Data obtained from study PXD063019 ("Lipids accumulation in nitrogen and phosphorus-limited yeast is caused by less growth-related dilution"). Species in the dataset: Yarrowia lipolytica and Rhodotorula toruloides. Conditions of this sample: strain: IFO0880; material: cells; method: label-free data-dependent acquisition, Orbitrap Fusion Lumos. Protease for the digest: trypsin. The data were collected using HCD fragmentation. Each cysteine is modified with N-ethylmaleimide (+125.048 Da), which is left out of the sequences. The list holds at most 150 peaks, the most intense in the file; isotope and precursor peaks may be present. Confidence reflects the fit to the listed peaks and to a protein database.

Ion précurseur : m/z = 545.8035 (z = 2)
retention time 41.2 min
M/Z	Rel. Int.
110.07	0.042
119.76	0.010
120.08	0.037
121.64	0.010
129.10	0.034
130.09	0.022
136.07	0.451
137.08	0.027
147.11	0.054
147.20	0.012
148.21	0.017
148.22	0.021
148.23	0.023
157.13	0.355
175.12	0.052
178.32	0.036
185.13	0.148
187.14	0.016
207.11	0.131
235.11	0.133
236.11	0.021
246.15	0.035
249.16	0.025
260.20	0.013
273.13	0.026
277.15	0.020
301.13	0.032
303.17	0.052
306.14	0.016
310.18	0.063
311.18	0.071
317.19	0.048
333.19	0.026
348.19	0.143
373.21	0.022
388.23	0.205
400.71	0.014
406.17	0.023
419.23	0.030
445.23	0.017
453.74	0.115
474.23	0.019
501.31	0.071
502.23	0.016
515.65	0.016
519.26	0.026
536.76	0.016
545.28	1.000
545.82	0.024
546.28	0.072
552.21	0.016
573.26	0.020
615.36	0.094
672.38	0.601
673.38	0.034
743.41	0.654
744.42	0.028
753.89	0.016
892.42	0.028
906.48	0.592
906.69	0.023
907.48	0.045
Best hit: ALYAGNIAAAR (prob. 0.99)
Mods: none
Molecular formula: C48H79N15O14
Monoisotopic mass: 1089.5931 Da
Precursor mass error: -0.6 ppm
Cleavages seen: 9 of 10
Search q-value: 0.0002
Precursor neutral mass: 1089.592 Da
Order taken from the database: A1-L2
Peak identities:
175.12  y1
246.15  y2
317.19  y3
388.23  y4
501.31  y5
615.36  y6
672.38  y7
743.41  y8
906.48  y9
453.74  y9 2+
185.13  b2
348.19  b3
419.23  b4
445.23  y9-NH3 2+
573.26  b6-NH3
157.13  a2
207.11  internal YA-CO
235.11  internal YA
249.16  internal LY-CO
277.15  internal LY
406.17  internal YAGN
136.07  imm(Y)
137.08  imm(Y) iso1
236.11  internal YA iso1
673.38  y7 iso1
744.42  y8 iso1
907.48  y9 iso1